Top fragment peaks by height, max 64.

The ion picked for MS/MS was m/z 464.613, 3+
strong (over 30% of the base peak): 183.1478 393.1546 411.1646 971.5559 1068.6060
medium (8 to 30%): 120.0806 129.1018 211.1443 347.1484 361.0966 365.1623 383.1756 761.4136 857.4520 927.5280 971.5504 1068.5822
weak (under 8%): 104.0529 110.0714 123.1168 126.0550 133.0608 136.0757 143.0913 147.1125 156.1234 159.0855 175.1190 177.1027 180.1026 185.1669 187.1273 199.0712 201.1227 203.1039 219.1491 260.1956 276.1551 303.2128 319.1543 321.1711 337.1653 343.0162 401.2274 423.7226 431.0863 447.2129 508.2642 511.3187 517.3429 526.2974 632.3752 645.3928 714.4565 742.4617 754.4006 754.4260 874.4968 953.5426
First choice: LPIPPLEDTLKR [very high]
Modified residues: none | Calculated mass: 1390.8184 Da | Explained intensity: 36% | Bond coverage: 9 of 11 | Observed mass: 1390.817 Da | Order taken from the database: L1-P2, T9-L10
Explained peaks: 175.1190 is y1 +R; 303.2128 is y2 +K; 517.3429 is y4 +TL; 632.3752 is y5 +D; 761.4136 is y6 +E; 874.4968 is y7 +L; 971.5504 is y8 +P; 1068.6060 is y9 +P; 211.1443 is b2 +LP; 953.5426 is y8-H2O; 526.2974 is y9-NH3++; 183.1478 is a2

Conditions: Protein cleavage by trypsin.